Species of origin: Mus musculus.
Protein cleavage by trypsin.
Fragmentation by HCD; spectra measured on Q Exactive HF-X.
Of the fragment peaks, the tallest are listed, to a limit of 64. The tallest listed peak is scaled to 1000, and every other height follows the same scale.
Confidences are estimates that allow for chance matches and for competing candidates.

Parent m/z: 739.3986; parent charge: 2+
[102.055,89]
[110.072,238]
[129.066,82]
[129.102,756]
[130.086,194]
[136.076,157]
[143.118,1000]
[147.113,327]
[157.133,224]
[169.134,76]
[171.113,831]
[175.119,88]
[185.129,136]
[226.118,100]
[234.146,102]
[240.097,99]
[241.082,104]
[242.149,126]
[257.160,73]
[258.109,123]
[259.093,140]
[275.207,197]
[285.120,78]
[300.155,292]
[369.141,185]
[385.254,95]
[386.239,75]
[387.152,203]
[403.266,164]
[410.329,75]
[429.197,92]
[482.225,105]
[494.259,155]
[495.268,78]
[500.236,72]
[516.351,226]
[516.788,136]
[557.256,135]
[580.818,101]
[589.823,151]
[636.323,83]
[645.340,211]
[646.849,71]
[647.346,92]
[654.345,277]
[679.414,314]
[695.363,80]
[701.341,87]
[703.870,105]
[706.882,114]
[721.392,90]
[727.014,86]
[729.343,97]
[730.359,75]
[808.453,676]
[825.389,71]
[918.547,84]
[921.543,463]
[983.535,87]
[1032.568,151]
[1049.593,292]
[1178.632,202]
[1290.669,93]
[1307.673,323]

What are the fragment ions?
147.11 y1, 275.21 y2, 403.27 y3, 516.35 y4, 679.41 y5, 808.45 y6, 921.54 y7, 1049.59 y8, 1178.63 y9, 589.82 y9++, 1307.67 y10, 654.35 y10++, 171.11 b2, 300.16 b3, 429.20 b4, 557.26 b5, 129.10 y1-H2O, 130.09 y1-NH3, 385.25 y3-H2O, 386.24 y3-NH3, 1032.57 y8-NH3, 516.79 y8-NH3++, 580.82 y9-H2O++, 645.34 y10-H2O++, 695.36 y11-NH3++, 143.12 a2, 240.10 int. EQ-H2O, 241.08 int. EE-H2O, 242.15 int. QI, 257.16 int. QK, 258.11 int. EQ, 259.09 int. EE, 369.14 int. EEQ-H2O, 387.15 int. EEQ, 500.24 int. EEQI, 102.06 Imm-E, 136.08 Imm-Y

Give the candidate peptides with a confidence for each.
AVEEQIEYLQKK (99%)

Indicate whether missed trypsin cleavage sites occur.
1; cleavage was missed after K11.

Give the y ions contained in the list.
y1, y2, y3, y4, y5, y6, y7, y8, y9 and y10.

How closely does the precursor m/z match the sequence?
The deviation from the calculated m/z of 739.3985 is +0.2 ppm.